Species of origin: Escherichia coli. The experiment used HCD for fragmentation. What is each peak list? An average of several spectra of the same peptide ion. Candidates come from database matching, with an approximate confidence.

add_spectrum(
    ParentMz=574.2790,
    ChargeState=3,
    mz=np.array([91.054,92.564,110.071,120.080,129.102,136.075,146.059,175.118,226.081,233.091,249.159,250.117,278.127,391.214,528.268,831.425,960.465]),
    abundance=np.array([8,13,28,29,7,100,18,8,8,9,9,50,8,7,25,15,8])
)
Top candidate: NYLQNQEGFVHICR (confidence 90%)
Mods: none; Molecular formula: C75H113N23O22S; Matched intensity: 79%; Protein: Homoserine kinase (thrB, P00547); Organism: Escherichia coli
Fragment annotation:
- y1+, 175.118
- y2+, 278.127
- y3+, 391.214
- y4+, 528.268
- y7+, 831.425
- y8+, 960.465
- a2+, 250.117
- H immonium, 110.071
- F immonium, 120.080
- Y immonium, 136.075